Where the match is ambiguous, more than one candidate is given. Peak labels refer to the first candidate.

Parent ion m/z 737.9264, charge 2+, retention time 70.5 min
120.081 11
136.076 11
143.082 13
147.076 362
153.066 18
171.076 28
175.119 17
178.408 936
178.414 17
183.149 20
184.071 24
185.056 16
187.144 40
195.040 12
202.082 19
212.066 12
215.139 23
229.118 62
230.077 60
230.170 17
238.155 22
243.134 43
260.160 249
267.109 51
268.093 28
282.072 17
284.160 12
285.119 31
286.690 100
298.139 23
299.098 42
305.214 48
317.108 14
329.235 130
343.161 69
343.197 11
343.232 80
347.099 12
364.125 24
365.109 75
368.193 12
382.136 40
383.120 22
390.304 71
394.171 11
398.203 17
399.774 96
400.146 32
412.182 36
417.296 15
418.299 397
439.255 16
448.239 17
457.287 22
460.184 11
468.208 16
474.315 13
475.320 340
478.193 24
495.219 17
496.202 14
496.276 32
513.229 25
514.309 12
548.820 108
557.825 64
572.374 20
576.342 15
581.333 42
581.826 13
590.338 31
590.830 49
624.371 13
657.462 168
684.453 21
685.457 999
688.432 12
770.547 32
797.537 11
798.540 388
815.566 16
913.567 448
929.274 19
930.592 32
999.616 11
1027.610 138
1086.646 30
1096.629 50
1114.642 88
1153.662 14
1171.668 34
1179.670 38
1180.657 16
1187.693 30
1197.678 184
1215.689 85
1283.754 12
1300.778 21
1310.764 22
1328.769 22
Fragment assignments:
y1 +Q: 147.076
y2 +L: 260.160
y4 +ST: 448.239
b1 +[TMTpro]-I: 418.299
b2 +G: 475.320
b3 +P: 572.374
b4 +I: 685.457
b5 +L: 798.540
b6 +D: 913.567
b7 +N: 1027.610
b8 +S: 1114.642
b9 +T: 1215.689
b10 +L: 1328.769
y2-NH3: 243.134
y3-H2O: 343.197
b8-H2O: 1096.629
b9-H2O: 1197.678
b10-H2O: 1310.764
a1: 390.304
a4: 657.462
a5: 770.547
a7: 999.616
a8: 1086.646
a9: 1187.693
a10: 1300.778
int NS-H2O: 184.071
int TL-CO: 187.144
int NS: 202.082
int TL: 215.139
int LD: 229.118
int DN: 230.077
int DNS-H2O: 299.098
int DNS: 317.108
int LDN: 343.161
int PILD: 439.255
whole tag: 305.214
Best match: [TMTpro]-IGPILDNSTLQ
Match confidence: high, 99%
Competing matches: nothing close
PTMs: a TMTpro tag on the N-terminus
Formula: C59[13C]7H112N14[15N]2O21
Monoisotopic mass: 1473.8363 Da
Explained intensity: 63%
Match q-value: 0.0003
Species: Homo sapiens
Precursor neutral mass: 1473.838 Da
Peptide ends: one end was not made by the enzyme
Residues whose order the peaks leave open: none

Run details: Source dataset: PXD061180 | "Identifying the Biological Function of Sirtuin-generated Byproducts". This sample is of Homo sapiens origin. Enzymatic digestion was performed using trypsin. Acquisition: HCD on Orbitrap Fusion Lumos.